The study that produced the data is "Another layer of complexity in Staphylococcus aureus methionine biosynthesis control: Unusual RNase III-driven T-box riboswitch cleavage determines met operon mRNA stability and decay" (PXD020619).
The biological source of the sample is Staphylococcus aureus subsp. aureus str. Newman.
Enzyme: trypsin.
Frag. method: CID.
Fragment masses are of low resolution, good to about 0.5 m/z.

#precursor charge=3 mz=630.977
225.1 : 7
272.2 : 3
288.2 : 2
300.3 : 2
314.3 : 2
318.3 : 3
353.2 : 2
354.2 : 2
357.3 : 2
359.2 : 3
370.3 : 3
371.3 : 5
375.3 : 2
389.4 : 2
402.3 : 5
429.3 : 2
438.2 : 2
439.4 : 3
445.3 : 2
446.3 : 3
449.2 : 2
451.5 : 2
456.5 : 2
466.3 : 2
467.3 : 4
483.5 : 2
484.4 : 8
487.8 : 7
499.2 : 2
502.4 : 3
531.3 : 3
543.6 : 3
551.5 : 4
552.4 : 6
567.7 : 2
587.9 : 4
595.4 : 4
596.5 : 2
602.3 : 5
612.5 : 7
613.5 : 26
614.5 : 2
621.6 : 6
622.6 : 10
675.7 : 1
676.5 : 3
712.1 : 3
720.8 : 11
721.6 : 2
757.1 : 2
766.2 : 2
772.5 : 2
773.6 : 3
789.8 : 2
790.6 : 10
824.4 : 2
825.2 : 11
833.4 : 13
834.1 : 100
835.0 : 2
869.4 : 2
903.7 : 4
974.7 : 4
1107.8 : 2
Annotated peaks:
| m/z | ion |
|---|---|
| 484.4 | y4 |
| 621.6 | y5 |
| 551.5 | y9++ |
| 720.8 | y12++ |
| 834.1 | y14++ |
| 790.6 | b7 |
| 825.2 | y14-H2O++ |
Candidate sequences:
1) SHPEPIEDNDK[Label:13C(6)15N(2)]HDTIK[Label:13C(6)15N(2)]	medium, 75%
Measured neutral mass: 1889.909 Da